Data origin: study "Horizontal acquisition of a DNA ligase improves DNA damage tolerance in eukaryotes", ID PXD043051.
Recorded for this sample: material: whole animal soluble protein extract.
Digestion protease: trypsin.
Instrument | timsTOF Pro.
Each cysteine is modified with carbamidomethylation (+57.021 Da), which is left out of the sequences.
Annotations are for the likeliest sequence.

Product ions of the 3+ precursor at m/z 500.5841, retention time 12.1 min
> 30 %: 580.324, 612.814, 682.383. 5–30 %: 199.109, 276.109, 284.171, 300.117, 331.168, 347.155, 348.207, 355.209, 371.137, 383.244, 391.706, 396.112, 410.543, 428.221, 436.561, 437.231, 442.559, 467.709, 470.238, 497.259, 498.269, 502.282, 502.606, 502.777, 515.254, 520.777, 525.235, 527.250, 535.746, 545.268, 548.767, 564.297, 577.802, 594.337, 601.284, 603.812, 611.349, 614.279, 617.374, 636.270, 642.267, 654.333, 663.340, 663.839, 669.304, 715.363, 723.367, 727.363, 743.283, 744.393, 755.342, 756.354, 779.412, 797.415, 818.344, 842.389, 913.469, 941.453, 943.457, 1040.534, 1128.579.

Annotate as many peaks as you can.
y2 +HK = 284.171; y3 +V = 383.244; y4 +D = 498.269; y5 +L = 611.349; y6 +A = 682.383; y7 +D = 797.415; y9 +DK = 1040.534; y9^2+ = 520.777; y10^2+ +S = 564.297; y11^2+ +P = 612.814; y12^2+ +T = 663.340; y12^3+ = 442.559; b8 = 818.344; y7-18 = 779.412; y11-18^2+ = 603.812; y12-18^2+ = 654.333; internal PSD = 300.117; internal PSDKDA = 614.279; y12^2+ isotope = 663.839

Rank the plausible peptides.
SSTPSDKDALDVHK - very strong